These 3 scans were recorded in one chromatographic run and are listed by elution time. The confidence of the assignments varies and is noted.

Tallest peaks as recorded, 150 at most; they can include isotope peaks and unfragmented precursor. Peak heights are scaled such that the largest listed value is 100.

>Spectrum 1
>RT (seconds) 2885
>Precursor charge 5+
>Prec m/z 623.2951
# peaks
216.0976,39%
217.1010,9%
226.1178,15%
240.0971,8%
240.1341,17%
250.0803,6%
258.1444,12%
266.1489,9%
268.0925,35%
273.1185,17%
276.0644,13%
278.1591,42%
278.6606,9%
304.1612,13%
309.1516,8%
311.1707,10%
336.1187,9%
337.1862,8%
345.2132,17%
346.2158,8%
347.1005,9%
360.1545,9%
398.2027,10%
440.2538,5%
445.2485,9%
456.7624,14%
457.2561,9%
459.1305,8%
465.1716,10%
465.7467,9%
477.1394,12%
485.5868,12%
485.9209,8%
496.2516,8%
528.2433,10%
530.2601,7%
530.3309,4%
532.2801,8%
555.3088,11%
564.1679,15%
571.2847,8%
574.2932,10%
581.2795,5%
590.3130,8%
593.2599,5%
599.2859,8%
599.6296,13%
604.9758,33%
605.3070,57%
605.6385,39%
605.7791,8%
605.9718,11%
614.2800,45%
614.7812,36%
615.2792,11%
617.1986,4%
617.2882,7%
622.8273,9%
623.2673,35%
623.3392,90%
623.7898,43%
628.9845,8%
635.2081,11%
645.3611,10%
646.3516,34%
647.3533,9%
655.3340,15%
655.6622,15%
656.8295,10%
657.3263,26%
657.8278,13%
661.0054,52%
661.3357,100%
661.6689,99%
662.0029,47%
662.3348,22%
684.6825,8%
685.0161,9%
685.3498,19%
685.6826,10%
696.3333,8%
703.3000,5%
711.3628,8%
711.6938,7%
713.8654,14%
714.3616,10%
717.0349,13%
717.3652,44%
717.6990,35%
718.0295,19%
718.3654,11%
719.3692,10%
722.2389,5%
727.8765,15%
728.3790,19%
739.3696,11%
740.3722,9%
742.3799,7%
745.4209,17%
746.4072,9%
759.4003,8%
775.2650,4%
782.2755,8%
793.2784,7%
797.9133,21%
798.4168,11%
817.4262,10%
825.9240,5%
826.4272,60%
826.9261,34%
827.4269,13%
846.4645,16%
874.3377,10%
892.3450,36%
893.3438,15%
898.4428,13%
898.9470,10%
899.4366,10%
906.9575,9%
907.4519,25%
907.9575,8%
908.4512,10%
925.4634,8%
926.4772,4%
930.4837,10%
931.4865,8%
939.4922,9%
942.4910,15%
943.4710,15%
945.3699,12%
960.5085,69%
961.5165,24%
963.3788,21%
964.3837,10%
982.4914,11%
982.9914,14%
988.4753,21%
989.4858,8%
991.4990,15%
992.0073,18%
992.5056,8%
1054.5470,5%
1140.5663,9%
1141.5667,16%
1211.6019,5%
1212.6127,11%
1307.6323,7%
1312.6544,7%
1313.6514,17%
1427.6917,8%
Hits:
  VASASGGSC(+57.02)DAPAPAPFN(+0.98)HRPGSHLDSHRR (40%)
Assigned peaks: y4 = 555.3088; y4^2 = 278.1591; y12^2 = 727.8765; y12^3 = 485.5868; y15^2 = 907.4519; y15^3 = 605.3070; y16^3 = 628.9845; y17^2 = 991.4990; y17^3 = 661.3357; y19^3 = 717.3652; b3 = 258.1444; b7 = 530.2601; b8 = 617.2882; b10 = 892.3450; b11 = 963.3788; y15-H2O^2 = 898.4428; y17-H2O^2 = 982.4914; b3-H2O = 240.1341; b4-H2O = 311.1707; b5-H2O = 398.2027; b8-H2O = 599.2859; b10-H2O = 874.3377; b11-H2O = 945.3699; internal ASG = 216.0976; internal PAP = 266.1489; internal ASGG = 273.1185; internal APAP = 337.1862; internal C(+57.02)DA = 347.1005; internal PFN(+0.98) = 360.1545; internal PAPFN(+0.98) = 528.2433; internal ASG isotope = 217.1010; y4^2 isotope = 278.6606; y12^3 isotope = 485.9209; y15^3 isotope = 605.6385; y15^3 2nd isotope = 605.9718; y17^3 isotope = 661.6689; y17^3 2nd isotope = 662.0029; y17^3 3rd isotope = 662.3348; y19^3 isotope = 717.6990; y19^3 2nd isotope = 718.0295; y19^3 3rd isotope = 718.3654; y12^2 isotope = 728.3790; b10 isotope = 893.3438; y15-H2O^2 isotope = 898.9470; y15^2 isotope = 907.9575; y15^2 2nd isotope = 908.4512; b11 isotope = 964.3837; y17-H2O^2 isotope = 982.9914; y17^2 isotope = 992.0073; y17^2 2nd isotope = 992.5056

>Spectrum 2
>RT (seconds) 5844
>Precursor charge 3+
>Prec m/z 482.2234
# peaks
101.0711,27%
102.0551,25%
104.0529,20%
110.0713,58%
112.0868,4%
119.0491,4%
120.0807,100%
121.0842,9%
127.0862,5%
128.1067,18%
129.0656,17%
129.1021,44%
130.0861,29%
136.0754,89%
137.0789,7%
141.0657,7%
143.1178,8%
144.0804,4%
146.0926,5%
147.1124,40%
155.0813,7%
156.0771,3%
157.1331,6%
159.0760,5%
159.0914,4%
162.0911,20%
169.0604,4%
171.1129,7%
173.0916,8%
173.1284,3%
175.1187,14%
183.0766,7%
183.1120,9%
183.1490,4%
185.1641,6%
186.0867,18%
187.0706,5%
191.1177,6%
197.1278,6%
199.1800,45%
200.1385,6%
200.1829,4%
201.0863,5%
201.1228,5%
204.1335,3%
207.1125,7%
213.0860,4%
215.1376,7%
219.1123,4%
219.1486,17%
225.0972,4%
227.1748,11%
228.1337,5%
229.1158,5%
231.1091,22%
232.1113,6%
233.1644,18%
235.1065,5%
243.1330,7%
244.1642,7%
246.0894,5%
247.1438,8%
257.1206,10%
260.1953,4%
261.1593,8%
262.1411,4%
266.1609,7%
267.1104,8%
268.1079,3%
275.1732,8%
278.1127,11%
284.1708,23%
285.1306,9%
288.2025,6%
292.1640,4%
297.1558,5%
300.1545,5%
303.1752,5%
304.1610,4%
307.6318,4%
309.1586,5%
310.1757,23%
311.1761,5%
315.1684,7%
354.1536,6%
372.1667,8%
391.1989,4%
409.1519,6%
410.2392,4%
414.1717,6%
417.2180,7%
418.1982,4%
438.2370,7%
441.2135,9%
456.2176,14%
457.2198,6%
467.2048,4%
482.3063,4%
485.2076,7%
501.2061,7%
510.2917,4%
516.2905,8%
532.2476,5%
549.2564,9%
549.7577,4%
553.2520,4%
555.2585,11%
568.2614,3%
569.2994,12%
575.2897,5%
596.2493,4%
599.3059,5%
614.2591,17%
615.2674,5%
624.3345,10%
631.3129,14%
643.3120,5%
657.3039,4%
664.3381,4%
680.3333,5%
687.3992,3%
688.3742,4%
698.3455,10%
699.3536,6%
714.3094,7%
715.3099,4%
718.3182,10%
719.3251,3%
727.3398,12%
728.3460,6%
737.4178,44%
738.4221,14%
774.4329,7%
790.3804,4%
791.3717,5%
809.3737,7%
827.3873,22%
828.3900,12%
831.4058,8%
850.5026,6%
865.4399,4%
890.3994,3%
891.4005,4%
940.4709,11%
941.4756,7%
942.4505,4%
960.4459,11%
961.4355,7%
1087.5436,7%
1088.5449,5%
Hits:
  (+42.01)-ASFHELYNMYK (85%)
Assigned peaks: y1 = 147.1124; y2 = 310.1757; y3 = 441.2135; y4 = 555.2585; y5 = 718.3182; y6 = 831.4058; y7 = 960.4459; y8^2 = 549.2564; b2 = 201.0863; b5 = 614.2591; b5^2 = 307.6318; b6 = 727.3398; b7 = 890.3994; y1-H2O = 129.1021; y1-NH3 = 130.0861; y2-H2O = 292.1640; y10-H2O^2 = 657.3039; b2-H2O = 183.0766; b4-H2O = 467.2048; b5-H2O = 596.2493; a2 = 173.0916; internal SFH-H2O = 354.1536; internal SFH = 372.1667; internal LYN = 391.1989; internal YNM = 409.1519; internal SFHE = 501.2061; imm. E = 102.0551; imm. M = 104.0529; imm. H = 110.0713; imm. F = 120.0807; imm. Y = 136.0754; imm. F isotope = 121.0842; imm. Y isotope = 137.0789; y2 isotope = 311.1761; y8^2 isotope = 549.7577; b5 isotope = 615.2674; y5 isotope = 719.3251; b6 isotope = 728.3460

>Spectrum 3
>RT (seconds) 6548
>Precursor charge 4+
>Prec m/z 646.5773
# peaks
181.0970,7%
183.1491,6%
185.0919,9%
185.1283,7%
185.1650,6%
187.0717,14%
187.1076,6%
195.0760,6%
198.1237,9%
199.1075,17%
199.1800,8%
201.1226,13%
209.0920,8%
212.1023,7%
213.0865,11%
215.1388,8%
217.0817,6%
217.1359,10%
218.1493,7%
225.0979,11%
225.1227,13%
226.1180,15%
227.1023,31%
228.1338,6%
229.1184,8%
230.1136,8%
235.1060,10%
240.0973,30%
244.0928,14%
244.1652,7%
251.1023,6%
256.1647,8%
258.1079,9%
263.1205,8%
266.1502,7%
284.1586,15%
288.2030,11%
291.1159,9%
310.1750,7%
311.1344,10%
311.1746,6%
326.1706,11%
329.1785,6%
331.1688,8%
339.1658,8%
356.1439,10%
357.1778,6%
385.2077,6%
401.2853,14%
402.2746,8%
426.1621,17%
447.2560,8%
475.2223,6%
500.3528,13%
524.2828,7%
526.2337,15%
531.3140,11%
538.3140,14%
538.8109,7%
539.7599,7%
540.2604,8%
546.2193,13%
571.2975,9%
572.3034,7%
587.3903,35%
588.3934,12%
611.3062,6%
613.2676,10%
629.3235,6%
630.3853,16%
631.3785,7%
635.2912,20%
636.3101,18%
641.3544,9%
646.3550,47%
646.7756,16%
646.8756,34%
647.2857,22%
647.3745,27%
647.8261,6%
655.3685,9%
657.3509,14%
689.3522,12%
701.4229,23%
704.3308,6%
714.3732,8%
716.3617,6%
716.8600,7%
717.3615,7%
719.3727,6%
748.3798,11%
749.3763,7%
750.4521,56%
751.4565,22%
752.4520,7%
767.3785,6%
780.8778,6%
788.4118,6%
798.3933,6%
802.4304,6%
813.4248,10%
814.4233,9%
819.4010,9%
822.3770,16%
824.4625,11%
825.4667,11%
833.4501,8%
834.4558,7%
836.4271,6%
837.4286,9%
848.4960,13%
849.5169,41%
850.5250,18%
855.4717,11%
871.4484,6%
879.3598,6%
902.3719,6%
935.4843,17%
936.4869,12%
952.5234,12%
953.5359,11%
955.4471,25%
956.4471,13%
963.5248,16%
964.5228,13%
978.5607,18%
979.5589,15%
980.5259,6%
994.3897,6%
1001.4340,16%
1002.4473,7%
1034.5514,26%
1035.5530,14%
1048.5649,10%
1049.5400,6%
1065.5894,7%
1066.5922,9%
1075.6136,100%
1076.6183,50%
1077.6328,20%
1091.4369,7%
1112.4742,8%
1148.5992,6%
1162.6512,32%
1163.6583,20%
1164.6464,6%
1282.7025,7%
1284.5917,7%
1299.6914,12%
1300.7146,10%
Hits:
  (+42.01)-IQTDTC(+57.02)HSTVVHSPEVYSVIIR (85%)
Assigned peaks: y2 = 288.2030; y3 = 401.2853; y4 = 500.3528; y5 = 587.3903; y6 = 750.4521; y7 = 849.5169; y8 = 978.5607; y9 = 1075.6136; y9^2 = 538.3140; y10 = 1162.6512; y11 = 1299.6914; y20^3 = 767.3785; b2 = 284.1586; b3 = 385.2077; b11 = 1284.5917; y11-NH3 = 1282.7025; y11-H2O^2 = 641.3544; b2-H2O = 266.1502; a2 = 256.1647; internal PEV = 326.1706; y9^2 isotope = 538.8109; y5 isotope = 588.3934; y6 isotope = 751.4565; y7 isotope = 850.5250; y8 isotope = 979.5589; y9 isotope = 1076.6183; y10 isotope = 1163.6583

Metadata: Species sampled: Mus musculus. Conditions of this sample: material: whole brain lysate immunoprecipitate; treatment: anti-Gαo IP, GDP; dose: 100 µM nucleotide; extract: gel plug in-gel tryptic digest. Protease for the digest: trypsin. What were the spectra measured on? Q Exactive Plus.